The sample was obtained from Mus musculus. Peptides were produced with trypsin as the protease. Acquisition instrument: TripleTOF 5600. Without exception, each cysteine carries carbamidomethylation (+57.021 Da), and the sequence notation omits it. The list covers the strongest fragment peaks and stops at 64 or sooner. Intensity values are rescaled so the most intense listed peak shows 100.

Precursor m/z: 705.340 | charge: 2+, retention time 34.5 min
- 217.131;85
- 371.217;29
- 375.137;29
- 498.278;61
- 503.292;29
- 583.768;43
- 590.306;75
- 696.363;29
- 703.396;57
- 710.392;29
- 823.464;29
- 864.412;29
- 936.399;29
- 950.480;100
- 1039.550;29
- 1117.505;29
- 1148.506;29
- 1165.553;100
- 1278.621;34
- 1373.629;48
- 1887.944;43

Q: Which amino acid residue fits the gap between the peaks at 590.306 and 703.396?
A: The gap amounts to 113.090; the matching residue is leucine or isoleucine (L/I) at residue mass 113.084.

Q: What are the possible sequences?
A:
- MISQSCLSNIEK: almost certain

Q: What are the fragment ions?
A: {"y_4": 503.292, "y_5 +S": 590.306, "y_6 +L": 703.396, "y_8 +SC": 950.480, "y_10 +SQ": 1165.553, "y_11 +I": 1278.621, "y_10-NH3": 1148.506, "b_10-NH3": 1117.505}

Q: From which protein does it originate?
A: Sulfotransferase 2A8 (Sult2a8, Q8BGL3), residues 227 to 238.